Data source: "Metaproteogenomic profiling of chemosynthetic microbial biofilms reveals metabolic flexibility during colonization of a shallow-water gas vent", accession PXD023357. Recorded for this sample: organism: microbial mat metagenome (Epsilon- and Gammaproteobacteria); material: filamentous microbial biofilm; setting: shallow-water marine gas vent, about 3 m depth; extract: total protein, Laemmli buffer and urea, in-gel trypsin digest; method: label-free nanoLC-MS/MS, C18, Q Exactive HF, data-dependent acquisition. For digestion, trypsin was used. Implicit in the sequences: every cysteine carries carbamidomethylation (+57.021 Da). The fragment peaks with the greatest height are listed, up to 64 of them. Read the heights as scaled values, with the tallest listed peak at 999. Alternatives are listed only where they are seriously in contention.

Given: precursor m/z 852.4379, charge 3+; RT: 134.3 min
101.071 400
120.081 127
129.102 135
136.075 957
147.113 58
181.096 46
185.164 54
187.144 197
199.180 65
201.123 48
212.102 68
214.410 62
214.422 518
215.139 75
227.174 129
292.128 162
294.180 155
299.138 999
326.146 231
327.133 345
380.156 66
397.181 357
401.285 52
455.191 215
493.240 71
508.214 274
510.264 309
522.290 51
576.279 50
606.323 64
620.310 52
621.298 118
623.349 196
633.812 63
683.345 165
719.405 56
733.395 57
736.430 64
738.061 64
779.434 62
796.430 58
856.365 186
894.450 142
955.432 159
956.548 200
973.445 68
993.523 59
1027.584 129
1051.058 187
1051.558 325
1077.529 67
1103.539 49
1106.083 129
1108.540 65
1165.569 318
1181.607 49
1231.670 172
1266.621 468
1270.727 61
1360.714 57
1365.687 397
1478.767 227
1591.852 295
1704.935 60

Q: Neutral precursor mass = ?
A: The m/z less the proton mass (1.00728), all multiplied by 3, is 2554.292 Da.

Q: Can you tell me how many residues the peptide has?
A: The peptide is 22 residues long.

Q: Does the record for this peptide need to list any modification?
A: Nope.

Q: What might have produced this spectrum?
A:
1. YYQPNNAILIVTGDVDEKEVFK (99%)

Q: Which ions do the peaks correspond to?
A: 299.138 [a2] | 136.075 [immonium Y] | 1266.621 [y11] | 101.071 [immonium Q] | 1365.687 [y12] | 397.181 [int(PNNA)] | 327.133 [b2] | 1051.558 [y19^2 M+1] | 1165.569 [y10] | 510.264 [int(PNNAI)] | 1591.852 [y14] | 326.146 [int(PNN)] | 1478.767 [y13] | 455.191 [b3] | 623.349 [int(PNNAIL)] | 1051.058 [y19^2] | 683.345 [y12^2] | 292.128 [int(YQ)] | 294.180 [y2] | 894.450 [y7] | 129.102 [y1-H2O] | 227.174 [int(IL)] | 1106.083 [y20-H2O^2] | 120.081 [immonium F] | 212.102 [int(PN)] | 1077.529 [b9] | 199.180 [int(IL-CO)] | 1108.540 [y9] | 633.812 [y11^2] | 779.434 [y6] | 1704.935 [y15] | 993.523 [y8] | 796.430 [y14^2] | 147.113 [y1] | 522.290 [y4] | 201.123 [int(VT)]

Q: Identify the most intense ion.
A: m/z 299.138 is assigned as a2, that is, the first 2 residues (YY), charge 1+, minus CO.